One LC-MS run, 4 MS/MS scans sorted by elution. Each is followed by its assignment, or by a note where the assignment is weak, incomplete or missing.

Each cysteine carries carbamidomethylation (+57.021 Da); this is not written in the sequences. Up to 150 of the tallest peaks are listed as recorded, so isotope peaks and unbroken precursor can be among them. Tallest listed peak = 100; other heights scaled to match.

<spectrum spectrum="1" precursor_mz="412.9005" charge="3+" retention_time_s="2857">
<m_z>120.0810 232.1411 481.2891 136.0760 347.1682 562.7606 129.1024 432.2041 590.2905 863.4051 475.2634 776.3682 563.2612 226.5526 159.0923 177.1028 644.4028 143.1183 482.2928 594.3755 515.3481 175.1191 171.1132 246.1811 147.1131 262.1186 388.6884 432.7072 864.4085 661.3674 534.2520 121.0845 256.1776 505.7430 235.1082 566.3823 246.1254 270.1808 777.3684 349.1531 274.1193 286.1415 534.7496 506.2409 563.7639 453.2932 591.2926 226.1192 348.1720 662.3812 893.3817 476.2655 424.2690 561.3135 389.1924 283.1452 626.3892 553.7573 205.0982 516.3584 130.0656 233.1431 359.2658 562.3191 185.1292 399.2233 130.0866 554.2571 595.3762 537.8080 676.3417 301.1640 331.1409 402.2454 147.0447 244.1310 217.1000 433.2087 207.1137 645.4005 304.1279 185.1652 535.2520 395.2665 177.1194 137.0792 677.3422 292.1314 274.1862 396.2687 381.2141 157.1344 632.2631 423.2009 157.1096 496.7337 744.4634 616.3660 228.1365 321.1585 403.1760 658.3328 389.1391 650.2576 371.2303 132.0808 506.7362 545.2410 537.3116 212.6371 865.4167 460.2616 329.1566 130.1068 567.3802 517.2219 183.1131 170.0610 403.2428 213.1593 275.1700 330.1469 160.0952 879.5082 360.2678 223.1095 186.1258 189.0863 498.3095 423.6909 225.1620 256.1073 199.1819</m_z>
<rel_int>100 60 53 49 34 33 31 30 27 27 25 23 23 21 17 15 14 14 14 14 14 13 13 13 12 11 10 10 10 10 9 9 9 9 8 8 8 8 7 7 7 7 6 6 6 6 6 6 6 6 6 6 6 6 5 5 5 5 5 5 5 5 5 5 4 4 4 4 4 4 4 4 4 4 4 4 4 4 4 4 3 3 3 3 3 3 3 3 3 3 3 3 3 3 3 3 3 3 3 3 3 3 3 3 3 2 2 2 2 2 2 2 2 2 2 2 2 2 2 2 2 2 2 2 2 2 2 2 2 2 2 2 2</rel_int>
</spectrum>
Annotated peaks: nothing assigned
Match: no peptide assigned

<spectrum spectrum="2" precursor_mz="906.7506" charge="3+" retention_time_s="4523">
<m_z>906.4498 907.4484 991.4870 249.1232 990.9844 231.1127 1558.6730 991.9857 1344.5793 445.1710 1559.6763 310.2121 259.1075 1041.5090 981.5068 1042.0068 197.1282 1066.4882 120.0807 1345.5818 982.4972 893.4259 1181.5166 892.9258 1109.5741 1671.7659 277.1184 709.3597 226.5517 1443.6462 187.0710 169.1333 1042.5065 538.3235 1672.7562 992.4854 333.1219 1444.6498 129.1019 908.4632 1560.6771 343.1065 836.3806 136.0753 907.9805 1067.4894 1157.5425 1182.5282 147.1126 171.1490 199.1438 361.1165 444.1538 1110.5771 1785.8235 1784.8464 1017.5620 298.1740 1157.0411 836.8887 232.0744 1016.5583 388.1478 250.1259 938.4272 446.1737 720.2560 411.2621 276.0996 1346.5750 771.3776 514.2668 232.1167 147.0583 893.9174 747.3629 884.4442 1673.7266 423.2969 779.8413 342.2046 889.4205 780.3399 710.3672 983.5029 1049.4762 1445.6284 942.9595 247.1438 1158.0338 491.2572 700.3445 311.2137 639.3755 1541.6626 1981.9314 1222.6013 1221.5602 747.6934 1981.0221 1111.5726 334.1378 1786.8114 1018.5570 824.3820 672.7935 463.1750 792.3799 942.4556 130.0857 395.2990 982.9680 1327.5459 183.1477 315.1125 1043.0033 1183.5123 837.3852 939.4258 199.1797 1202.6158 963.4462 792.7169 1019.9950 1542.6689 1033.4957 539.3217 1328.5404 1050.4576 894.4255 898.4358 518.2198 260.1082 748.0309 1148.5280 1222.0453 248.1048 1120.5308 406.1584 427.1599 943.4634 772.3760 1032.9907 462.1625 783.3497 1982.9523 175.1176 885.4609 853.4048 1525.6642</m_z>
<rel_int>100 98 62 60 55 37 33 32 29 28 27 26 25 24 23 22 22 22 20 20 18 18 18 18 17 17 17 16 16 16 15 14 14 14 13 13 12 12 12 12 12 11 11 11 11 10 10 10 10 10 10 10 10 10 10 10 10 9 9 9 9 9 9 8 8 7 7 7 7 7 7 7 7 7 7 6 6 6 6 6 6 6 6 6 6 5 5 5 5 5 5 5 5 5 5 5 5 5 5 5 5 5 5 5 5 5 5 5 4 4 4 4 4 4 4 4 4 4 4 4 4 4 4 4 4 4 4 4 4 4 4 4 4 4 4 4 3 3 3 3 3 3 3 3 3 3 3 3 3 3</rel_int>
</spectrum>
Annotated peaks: nothing assigned
Match: none found

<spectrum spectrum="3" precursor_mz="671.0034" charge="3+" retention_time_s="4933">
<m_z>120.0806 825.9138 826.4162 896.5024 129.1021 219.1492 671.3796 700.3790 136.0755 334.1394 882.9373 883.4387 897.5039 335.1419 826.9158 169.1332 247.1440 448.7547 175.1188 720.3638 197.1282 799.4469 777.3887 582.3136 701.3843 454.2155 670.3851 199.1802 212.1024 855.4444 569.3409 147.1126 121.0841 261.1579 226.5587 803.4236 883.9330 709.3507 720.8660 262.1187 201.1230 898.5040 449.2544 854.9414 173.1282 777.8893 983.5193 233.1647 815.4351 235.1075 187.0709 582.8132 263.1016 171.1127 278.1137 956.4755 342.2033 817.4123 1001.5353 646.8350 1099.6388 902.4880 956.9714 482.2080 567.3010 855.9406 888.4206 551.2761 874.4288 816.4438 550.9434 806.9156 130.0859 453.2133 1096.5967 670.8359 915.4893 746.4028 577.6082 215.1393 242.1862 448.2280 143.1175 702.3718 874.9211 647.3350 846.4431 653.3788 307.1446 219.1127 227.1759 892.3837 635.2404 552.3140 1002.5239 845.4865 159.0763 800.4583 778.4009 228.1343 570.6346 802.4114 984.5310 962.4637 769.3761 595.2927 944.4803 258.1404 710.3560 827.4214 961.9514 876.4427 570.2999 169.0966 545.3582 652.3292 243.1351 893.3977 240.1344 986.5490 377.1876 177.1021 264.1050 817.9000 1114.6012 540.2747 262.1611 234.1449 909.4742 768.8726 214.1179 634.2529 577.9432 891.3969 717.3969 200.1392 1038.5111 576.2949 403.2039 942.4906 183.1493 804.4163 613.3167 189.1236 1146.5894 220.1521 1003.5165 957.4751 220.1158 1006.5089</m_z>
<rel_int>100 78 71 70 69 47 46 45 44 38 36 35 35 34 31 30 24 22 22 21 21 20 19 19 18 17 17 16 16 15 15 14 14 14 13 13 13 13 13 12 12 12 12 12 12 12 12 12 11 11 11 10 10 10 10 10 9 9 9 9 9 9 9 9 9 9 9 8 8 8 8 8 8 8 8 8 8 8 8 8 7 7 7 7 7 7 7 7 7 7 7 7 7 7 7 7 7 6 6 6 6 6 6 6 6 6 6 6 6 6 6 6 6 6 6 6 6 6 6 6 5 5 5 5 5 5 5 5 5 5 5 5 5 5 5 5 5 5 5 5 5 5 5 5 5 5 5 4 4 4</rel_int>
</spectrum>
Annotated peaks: nothing assigned
Match: not identified

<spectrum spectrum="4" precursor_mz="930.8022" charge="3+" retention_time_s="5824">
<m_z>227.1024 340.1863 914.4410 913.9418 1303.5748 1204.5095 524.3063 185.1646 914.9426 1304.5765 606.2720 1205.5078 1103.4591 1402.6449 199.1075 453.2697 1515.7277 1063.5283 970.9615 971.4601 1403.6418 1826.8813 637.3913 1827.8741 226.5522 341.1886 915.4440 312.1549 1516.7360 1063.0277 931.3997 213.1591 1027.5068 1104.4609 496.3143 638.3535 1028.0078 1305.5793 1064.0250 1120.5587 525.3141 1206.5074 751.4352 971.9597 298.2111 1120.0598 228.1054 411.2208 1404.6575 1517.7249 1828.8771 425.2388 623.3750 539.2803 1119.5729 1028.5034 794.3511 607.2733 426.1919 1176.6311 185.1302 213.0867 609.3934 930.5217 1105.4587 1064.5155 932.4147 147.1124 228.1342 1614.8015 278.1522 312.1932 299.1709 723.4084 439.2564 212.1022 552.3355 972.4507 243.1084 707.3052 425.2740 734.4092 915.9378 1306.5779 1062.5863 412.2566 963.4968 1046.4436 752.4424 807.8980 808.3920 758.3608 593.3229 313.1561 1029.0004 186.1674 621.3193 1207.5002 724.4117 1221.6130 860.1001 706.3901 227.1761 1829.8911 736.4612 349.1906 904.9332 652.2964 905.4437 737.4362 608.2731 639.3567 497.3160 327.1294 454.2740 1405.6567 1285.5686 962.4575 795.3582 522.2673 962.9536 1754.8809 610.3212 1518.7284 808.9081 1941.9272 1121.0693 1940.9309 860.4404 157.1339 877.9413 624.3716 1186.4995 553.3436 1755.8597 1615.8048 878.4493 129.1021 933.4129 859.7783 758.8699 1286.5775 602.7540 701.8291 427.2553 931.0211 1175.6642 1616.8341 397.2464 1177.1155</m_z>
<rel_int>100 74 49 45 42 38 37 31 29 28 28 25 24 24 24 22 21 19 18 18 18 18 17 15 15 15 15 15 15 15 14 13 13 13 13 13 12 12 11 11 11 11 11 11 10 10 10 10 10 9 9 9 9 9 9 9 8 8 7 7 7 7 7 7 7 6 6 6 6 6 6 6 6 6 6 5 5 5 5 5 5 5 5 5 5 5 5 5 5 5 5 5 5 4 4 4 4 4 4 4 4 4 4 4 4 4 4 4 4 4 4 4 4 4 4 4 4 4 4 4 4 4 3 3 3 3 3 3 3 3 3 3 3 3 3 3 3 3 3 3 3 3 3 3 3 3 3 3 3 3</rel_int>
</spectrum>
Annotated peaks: nothing assigned
Match: not identified
Several fragments fit a peptide of similar m/z: VIPEILALNPDVLVVTGDHSTPCAMK, 3+, precursor 930.49. Ions: y1 147.11, b2 213.16, y2 278.15, y3 349.19, b4 439.26, b5 552.34, y5 606.27, b7 736.46, y7 794.35, y9 1046.44, y10 1103.46, b11 1175.66, y11 1204.51, y12 1303.57, y13 1402.64, y14 1515.73, y15 1614.80, y17 1826.88, y18 1940.93

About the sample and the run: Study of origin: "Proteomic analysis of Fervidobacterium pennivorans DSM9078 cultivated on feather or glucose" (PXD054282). The biological material was derived from Fervidobacterium pennivorans DSM 9078. Sample conditions: strain: DSM 9078; genome: CP003260. Protein digestion was performed with trypsin. The data come from Orbitrap Exploris 480.